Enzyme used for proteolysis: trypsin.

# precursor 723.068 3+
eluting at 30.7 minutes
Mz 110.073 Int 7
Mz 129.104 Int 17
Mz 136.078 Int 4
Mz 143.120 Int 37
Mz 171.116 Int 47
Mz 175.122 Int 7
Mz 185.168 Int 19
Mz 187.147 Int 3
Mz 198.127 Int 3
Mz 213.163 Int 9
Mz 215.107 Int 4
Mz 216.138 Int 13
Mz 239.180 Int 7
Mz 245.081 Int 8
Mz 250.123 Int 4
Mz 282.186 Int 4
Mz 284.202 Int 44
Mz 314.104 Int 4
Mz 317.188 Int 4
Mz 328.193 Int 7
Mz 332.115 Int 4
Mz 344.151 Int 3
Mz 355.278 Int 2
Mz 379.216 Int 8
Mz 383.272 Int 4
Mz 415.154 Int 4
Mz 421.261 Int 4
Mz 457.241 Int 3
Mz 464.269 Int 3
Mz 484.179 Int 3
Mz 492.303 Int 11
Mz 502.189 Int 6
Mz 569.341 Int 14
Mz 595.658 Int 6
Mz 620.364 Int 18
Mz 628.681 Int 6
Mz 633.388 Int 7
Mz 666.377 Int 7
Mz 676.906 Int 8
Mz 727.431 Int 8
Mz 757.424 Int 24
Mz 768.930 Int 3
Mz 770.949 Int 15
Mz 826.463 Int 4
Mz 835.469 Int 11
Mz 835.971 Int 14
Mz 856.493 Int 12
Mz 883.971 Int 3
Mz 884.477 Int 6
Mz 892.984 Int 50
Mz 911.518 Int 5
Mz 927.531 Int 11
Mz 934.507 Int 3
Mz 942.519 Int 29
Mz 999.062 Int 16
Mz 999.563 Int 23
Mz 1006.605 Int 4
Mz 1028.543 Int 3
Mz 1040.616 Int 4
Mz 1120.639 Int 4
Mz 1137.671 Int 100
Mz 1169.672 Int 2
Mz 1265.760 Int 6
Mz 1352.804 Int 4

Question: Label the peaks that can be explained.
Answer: 110.07: imm(H); 143.12: a2; 171.12: b2; 175.12: y1; 185.17: internal VL-CO; 198.13: internal SK-H2O; 213.16: internal VL; 215.11: internal VD; 216.14: internal SK; 245.08: internal DE; 282.19: internal PLA; 284.20: b3; 314.10: internal DES-H2O; 317.19: internal TSK; 328.19: internal LVD; 332.12: internal DES; 344.15: internal VDE; 355.28: a4; 379.22: y6++; 383.27: b4; 421.26: y3; 457.24: internal LVDE; 464.27: y8++; 492.30: y4; 569.34: y10++; 620.36: y5; 628.68: y17+++; 633.39: y11++; 666.38: y18+++; 676.91: y12++; 727.43: y13++; 757.42: y6; 770.95: y14++; 826.46: y15-H2O++; 835.47: y15++; 835.97: y15++ 13C; 856.49: y7; 883.97: y16-H2O++; 884.48: y16-NH3++; 892.98: y16++; 927.53: y8; 942.52: y17++; 999.06: y18++; 999.56: y18++ 13C; 1040.62: y9; 1120.64: y10-NH3; 1137.67: y10; 1265.76: y11; 1352.80: y12

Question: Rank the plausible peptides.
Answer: AVLVDESTSKPLAVHQAFVR
P(correct): 99%
Close rivals: none found